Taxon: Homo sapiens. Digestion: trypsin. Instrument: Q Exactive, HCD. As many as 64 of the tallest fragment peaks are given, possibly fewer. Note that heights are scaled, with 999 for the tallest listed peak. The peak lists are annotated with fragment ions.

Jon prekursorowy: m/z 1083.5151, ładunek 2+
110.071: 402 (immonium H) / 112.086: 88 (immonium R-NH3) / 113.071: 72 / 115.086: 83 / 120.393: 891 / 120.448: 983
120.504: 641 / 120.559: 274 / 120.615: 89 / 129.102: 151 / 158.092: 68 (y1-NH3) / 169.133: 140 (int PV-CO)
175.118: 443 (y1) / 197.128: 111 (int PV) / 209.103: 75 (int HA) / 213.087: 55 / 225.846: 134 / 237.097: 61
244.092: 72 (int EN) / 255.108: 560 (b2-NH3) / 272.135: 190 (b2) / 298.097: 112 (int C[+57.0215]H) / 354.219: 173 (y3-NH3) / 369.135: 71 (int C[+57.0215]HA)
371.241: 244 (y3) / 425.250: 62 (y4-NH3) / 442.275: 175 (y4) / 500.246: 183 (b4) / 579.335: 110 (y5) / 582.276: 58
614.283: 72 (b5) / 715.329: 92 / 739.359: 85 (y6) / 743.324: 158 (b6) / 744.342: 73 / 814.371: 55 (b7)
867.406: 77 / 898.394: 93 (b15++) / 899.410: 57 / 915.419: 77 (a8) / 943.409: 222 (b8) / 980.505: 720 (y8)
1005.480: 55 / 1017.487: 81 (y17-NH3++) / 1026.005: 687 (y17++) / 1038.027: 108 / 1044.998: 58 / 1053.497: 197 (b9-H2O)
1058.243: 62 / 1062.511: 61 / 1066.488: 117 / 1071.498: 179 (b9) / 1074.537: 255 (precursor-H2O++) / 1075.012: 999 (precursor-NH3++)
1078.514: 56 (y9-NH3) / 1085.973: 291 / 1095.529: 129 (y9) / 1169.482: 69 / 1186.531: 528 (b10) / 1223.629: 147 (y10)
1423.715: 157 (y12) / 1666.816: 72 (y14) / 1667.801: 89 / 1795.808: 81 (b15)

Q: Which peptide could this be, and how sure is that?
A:
1) DRVENEAEKDLQC[+57.0215]HAPVR, secure, 99%